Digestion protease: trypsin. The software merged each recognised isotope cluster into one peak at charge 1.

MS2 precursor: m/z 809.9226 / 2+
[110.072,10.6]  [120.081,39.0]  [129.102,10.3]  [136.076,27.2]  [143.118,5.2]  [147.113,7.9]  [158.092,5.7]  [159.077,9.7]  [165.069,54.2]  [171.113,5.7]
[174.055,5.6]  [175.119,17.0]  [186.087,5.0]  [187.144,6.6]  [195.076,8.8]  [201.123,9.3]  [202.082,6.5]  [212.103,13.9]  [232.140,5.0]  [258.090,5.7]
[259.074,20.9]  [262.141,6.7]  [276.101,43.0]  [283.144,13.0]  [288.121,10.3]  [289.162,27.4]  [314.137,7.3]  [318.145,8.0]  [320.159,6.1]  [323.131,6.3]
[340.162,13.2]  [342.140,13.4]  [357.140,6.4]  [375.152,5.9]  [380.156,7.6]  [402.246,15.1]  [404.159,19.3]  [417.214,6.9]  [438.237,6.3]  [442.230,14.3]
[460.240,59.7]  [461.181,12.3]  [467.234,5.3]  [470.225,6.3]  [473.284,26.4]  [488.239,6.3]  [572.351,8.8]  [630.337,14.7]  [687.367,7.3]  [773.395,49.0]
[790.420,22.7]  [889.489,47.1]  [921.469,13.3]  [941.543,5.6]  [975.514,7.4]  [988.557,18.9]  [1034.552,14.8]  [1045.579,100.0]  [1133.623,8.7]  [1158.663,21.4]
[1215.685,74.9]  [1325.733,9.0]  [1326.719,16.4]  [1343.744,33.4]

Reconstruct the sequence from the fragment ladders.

The precursor is at m/z 809.9226, its charge is 2+, and its neutral mass is 1617.831 Da.

y series, C-terminal residue first, counted from water plus a proton (19.018):
y1 175.119: +156.101 = R
y2 232.140: +57.021 = G
y3 289.162: +57.022 = G
y4 402.246: +113.084 = L/I
y5 473.284: +71.038 = A
y6 572.351: +99.067 = V
y(n) 790.420: +218.069 = a gap that may be A + M(+15.99), or M + S (this step gives no order)
y(n) 889.489: +99.069 = V
y(n) 988.557: +99.068 = V
y(n) 1045.579: +57.022 = G
y(n) 1158.663: +113.084 = L/I
y(n) 1215.685: +57.022 = G
y(n) 1343.744: +128.059 = Q
Gap between the last y ion and the whole peptide (MH+): 275.09 = a gap that may be M(+15.99) + Q (this step gives no order)

With a proton (1.007) as the starting point, the b ladder from the N-terminus reads:
b2 276.101: +275.094 = a gap that may be M(+15.99) + Q (this step gives no order)
b3 404.159: +128.058 = Q
b4 461.181: +57.022 = G

The steps fix <gap 275.094>QGLGVV<gap 218.069>VALGGR, where a mass stands for residues that they leave open. Mass does not tell L from I, so L stands for either.

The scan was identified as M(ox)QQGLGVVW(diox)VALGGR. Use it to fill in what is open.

275.094: M(ox)Q, 275.094 by calculation
218.069: W(diox), 218.069 by calculation
Whole peptide: calculated 1617.830 Da, measured 1617.831.

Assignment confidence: 90%
Matched peaks: 143.12 internal GL-28, 158.09 y1-17, 171.11 internal GL, 175.12 y1, 186.09 internal QG, 212.10 b2-64, 232.14 y2, 258.09 b2-18, 259.07 b2-17, 276.10 b2, 289.16 y3, 318.15 internal VW(diox), 340.16 b3-64, 402.25 y4, 404.16 b3, 417.21 internal VVW(diox), 461.18 b4, 473.28 y5, 572.35 y6, 773.40 y7-17, 790.42 y7, 889.49 y8, 988.56 y9, 1045.58 y10, 1158.66 y11, 1215.69 y12, 1326.72 y13-17, 1343.74 y13